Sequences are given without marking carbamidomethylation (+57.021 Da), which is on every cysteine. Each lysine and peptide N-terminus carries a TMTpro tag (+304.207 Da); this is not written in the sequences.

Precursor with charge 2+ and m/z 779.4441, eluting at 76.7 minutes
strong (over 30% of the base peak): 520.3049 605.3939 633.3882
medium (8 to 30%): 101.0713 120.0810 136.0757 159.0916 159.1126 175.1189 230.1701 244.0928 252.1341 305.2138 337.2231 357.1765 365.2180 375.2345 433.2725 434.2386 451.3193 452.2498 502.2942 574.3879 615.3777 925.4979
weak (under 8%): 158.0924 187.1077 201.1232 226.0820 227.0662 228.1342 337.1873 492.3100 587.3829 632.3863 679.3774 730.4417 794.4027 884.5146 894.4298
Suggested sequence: QSLPPGLSVQDL (confidence 0.90)
Mods: only the fixed ones; Formula: C63[13C]7H117N15[15N]2O22; Calculated mass: 1556.8735 Da; Mass error: +0.1 ppm; Matched intensity: 64%; Bond coverage: 5 of 11; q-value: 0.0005; Observed mass: 1556.874 Da; Order not fixed by the main ion series: P5-G6, L7-L12
Matched peaks: 101.0713 [immonium Q], 159.1126 [int. SV-CO], 187.1077 [int. SV], 201.1232 [int. SL], 228.1342 [int. VQ], 244.0928 [int. QD], 252.1341 [int. PPG], 305.2138 [cleaved tag], 357.1765 [y3-H2O+], 365.2180 [int. LPPG], 433.2725 [b1+], 452.2498 [int. PPGLS], 492.3100 [a2+], 502.2942 [b2-H2O+], 520.3049 [b2+], 605.3939 [a3+], 615.3777 [b3-H2O+], 633.3882 [b3+], 730.4417 [b4+], 884.5146 [b6+], 925.4979 [y9+]

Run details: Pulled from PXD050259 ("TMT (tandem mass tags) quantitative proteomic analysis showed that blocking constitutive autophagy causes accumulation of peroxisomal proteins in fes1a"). Taxonomy: Arabidopsis thaliana. The enzyme used for digestion was trypsin. Mass spectrometer Q Exactive HF, fragmentation HCD.